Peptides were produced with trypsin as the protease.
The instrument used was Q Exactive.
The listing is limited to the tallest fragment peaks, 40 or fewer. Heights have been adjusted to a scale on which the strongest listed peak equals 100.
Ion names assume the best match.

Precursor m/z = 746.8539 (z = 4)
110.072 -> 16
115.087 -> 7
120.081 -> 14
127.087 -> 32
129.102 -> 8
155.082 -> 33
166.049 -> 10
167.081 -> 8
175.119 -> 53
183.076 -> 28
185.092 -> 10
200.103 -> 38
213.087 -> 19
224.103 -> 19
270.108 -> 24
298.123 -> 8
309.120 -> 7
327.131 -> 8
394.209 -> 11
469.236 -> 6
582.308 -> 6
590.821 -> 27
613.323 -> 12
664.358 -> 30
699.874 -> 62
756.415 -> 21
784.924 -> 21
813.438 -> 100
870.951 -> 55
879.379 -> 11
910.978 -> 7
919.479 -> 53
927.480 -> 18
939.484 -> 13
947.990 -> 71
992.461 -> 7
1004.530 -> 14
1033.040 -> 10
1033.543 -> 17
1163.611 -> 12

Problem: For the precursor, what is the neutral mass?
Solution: Using (m/z − 1.00728) × 4, the mass is 2983.386 Da.

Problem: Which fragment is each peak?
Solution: y1+ = 175.12 | y8+ = 927.48 | y10++ = 590.82 | y11++ = 664.36 | y12++ = 699.87 | y13++ = 756.42 | y14++ = 784.92 | y15++ = 813.44 | y16++ = 870.95 | y17++ = 919.48 | y17+++ = 613.32 | y18++ = 947.99 | y19++ = 1004.53 | y20++ = 1033.04 | b2+ = 200.10 | y10-NH3+ = 1163.61 | y10-NH3++ = 582.31 | b2-NH3+ = 183.08 | b10-H3PO4+ = 879.38 | b11-H3PO4+ = 992.46 | int(GP-CO) = 127.09 | int(GP) = 155.08 | int(PD-CO) = 185.09 | int(PD) = 213.09 | int(GPD) = 270.11 | int(GPDG) = 327.13 | immonium H = 110.07 | immonium F = 120.08 | y20++ M+1 = 1033.54

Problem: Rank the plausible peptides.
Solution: AQNGGPMS(ph)PGLGPDGGLAFPRPAFTQAHR
Match probability: 99%

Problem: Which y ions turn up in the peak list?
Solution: y1, y8, y10, y11, y12, y13, y14, y15, y16, y17, y18, y19 and y20.

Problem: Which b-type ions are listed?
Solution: b2.

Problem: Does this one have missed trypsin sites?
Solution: Zero.